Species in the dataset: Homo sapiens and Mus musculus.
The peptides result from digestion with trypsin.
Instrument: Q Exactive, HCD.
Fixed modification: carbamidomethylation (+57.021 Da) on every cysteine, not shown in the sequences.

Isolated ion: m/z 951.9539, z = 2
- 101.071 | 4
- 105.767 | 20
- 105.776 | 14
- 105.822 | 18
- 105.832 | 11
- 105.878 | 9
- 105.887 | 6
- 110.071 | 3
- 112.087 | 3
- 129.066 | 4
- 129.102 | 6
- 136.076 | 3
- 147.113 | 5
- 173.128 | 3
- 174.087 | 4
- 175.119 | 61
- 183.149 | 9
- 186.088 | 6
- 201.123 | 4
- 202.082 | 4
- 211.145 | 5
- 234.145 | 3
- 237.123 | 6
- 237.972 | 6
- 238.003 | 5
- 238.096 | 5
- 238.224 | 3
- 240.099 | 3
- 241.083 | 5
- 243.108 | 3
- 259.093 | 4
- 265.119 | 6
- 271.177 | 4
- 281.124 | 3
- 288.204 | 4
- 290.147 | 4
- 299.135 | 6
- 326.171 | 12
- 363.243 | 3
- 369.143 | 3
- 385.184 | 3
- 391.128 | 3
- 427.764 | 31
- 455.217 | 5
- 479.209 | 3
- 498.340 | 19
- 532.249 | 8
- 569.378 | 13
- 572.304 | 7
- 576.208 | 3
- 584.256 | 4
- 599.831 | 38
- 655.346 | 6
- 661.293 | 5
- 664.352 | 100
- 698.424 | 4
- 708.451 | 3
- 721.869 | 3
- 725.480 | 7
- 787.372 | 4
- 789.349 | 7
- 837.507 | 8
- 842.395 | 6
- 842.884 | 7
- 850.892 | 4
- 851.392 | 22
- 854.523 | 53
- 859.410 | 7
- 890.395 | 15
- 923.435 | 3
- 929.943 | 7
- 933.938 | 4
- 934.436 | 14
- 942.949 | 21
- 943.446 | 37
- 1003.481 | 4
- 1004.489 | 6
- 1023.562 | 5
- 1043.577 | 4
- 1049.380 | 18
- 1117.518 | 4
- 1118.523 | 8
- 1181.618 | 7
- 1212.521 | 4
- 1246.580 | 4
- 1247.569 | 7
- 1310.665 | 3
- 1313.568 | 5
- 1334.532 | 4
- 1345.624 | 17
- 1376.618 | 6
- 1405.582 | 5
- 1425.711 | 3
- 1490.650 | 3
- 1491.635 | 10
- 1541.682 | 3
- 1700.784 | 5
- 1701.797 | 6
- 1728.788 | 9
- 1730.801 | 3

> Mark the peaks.
  101.071 imm(Q)
  112.087 imm(R-NH3)
  175.119 y1
  183.149 int(PL-CO)
  186.088 b2
  211.145 int(PL)
  243.108 b3
  271.177 y2-NH3
  288.204 y2
  391.128 int(GSMD)
  498.340 y4
  569.378 y5
  576.208 b6
  599.831 y11²⁺
  655.346 y12-H2O²⁺
  664.352 y12²⁺
  708.451 y6-NH3
  721.869 y13²⁺
  725.480 y6
  837.507 y7-NH3
  850.892 y16-NH3²⁺
  854.523 y7
  859.410 y16²⁺
  923.435 y17²⁺
  942.949 precursor-H2O²⁺
  943.446 precursor-NH3²⁺
  1023.562 y9-NH3
  1049.380 b11
  1181.618 y11-NH3
  1310.665 y12-NH3
  1334.532 b13
  1405.582 b14
  1425.711 y13-NH3
  1700.784 y16-NH3
  1701.797 y16-NH3 M+1
  1728.788 b17

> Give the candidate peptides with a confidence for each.
GQGSMDEGTADERAPLIR
Reliability: 99%

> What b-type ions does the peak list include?
b2, b3, b6, b11, b13, b14 and b17.

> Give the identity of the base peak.
The peak at m/z 664.352 belongs to y12²⁺, i.e. the last 12 residues (EGTADERAPLIR), charge 2+.